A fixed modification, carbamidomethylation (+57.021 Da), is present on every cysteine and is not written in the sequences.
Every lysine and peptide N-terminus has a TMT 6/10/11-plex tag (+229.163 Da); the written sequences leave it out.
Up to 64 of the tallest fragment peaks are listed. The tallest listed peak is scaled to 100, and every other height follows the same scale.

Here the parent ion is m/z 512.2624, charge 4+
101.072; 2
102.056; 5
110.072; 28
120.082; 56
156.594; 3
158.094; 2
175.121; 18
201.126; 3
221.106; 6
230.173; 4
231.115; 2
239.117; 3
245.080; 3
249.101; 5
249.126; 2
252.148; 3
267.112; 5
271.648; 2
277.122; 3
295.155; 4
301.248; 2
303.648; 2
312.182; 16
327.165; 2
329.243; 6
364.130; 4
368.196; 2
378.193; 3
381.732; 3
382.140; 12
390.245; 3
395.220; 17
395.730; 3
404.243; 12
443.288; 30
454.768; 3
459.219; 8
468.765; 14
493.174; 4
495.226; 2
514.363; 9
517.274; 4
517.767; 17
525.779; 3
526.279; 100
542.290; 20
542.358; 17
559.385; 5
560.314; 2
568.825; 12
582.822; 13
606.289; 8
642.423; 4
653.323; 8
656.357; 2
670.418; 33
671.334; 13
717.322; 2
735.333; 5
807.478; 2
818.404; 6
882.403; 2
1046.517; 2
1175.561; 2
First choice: VNVQHEDIFEFM[+15.9949]HR [99%]
Molecular formula: C88[13C]4H137N24[15N]O26S; Calculated monoisotopic mass: 2044.9992 Da; Precursor mass error: +10.4 ppm; Explained intensity: 89%; Cleavages seen: 13 of 13; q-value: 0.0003; Source protein: UPF0237 protein Dhaf_1126 (Dhaf_1126, B8FZW2); Residues: 86-99; Species: Desulfitobacterium hafniense
Explained peaks:
m/z 526.279: b7++
m/z 120.082: imm(F)
m/z 670.418: b4
m/z 443.288: b2
m/z 110.072: imm(H)
m/z 542.290: y4-CH4SO
m/z 175.121: y1
m/z 395.220: y3-CH4SO
m/z 542.358: b3
m/z 517.767: b7-NH3++
m/z 312.182: y2
m/z 468.765: b6++
m/z 582.822: b8++
m/z 671.334: y5-CH4SO
m/z 404.243: b5++
m/z 382.140: int HED
m/z 514.363: a3
m/z 606.289: y4
m/z 459.219: y3
m/z 818.404: y6-CH4SO
m/z 329.243: b1
m/z 267.112: int HE
m/z 102.056: imm(E)
m/z 249.101: int HE-H2O
m/z 735.333: y5
m/z 642.423: a4
m/z 230.173: tag ion
m/z 295.155: y2-NH3
m/z 364.130: int HED-H2O
m/z 517.274: b7-H2O++
m/z 245.080: int ED
m/z 239.117: int HE-CO
m/z 156.594: y2++
m/z 395.730: b5-NH3++
m/z 277.122: int FE
m/z 656.357: b9++
m/z 271.648: y4-CH4SO++
m/z 303.648: y4++
m/z 249.126: int FE-CO
m/z 495.226: int HEDI
m/z 101.072: imm(Q)
m/z 1046.517: y8-CH4SO
m/z 301.248: a1
m/z 717.322: y5-H2O
m/z 158.094: y1-NH3
m/z 882.403: y6
m/z 807.478: b5
m/z 1175.561: y9-CH4SO

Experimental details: Origin (species): Desulfitobacterium hafniense DCB-2. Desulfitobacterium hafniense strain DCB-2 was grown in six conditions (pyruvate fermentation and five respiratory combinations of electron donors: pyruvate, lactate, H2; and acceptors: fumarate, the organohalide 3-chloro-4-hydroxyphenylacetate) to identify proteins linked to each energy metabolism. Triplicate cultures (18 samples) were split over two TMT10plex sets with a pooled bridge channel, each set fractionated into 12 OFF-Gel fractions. The sample: strain: DCB-2; material: cells; extract: OFF-Gel peptide fraction; fraction: 05. For digestion, trypsin was used. Setup: Orbitrap Fusion Lumos, HCD.